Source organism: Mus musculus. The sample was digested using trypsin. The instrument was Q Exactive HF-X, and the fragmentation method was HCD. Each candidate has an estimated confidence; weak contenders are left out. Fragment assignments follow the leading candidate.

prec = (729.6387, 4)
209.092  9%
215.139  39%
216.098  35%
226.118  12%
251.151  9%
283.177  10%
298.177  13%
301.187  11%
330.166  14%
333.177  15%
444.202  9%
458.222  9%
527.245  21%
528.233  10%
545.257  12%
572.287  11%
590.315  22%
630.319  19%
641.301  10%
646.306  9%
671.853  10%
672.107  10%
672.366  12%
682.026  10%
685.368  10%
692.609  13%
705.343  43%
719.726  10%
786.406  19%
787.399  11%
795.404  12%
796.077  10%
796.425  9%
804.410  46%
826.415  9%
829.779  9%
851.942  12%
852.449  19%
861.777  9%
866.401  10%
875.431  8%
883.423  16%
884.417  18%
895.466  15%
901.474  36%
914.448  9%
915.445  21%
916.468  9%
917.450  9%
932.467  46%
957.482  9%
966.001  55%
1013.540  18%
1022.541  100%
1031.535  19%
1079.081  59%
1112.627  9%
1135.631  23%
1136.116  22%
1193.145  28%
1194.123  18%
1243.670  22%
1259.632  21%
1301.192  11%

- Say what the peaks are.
  b2+ at 215.139, internal TN at 216.098, b3-H2O+ at 298.177, internal TDL at 330.166, y3+ at 333.177, y8-NH3++ at 458.222, y5+ at 590.315, y11++ at 630.319, b6+ at 646.306, y18+++ at 682.026, y6+ at 705.343, y19+++ at 719.726, y7-H2O+ at 786.406, y14++ at 795.404, y7+ at 804.410, y15++ at 851.942, y15++ iso1 at 852.449, y16++ at 901.474, y8-H2O+ at 914.448, y8-NH3+ at 915.445, y8+ at 932.467, y17-NH3++ at 957.482, y17++ at 966.001, y18++ at 1022.541, y9+ at 1031.535, y19++ at 1079.081, y20++ at 1135.631, y21++ at 1193.145, y22++ at 1243.670, y11+ at 1259.632

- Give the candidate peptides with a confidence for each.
  LTTNTDLILEVLRSSPMVQVDEKGEK - 99%

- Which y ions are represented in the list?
  y3, y5, y6, y7, y8, y9, y11, y14, y15, y16, y17, y18, y19, y20, y21 and y22.

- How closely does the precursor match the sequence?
  The m/z should be 729.6403 in theory, so the error is -2.2 ppm.

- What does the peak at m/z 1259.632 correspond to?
  At m/z 1259.632 the ion is y11+, which denotes the last 11 residues (PMVQVDEKGEK), charge 1+.